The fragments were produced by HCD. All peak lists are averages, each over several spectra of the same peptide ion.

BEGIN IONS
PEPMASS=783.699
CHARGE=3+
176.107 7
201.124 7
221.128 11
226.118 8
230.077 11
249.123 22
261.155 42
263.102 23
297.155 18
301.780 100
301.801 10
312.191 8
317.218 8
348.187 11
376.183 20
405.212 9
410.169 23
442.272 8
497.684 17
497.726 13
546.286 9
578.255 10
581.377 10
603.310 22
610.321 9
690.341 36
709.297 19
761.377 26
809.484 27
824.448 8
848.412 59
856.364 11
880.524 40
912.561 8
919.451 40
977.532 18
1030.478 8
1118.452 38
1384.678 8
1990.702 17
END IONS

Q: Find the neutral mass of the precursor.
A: Mass (neutral) 2348.075 Da, computed as (m/z − 1.00728) × 3.

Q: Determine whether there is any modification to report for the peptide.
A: Yes. To be listed: deamidation on N20.

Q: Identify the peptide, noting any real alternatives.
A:
- FTSNQMFFDLAQASASGGLN[+0.9840]NK: 95%

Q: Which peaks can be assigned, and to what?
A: [(261.155, "y2"), (376.183, "y3"), (546.286, "y5"), (603.310, "y6"), (690.341, "y7"), (761.377, "y8"), (848.412, "y9"), (919.451, "y10"), (249.123, "b2"), (578.255, "b5"), (709.297, "b6"), (856.364, "b7"), (1118.452, "b9"), (1030.478, "y11-NH3"), (221.128, "a2"), (230.077, "internal-N[+0.9840]N"), (263.102, "internal-FD"), (410.169, "internal-FFD")]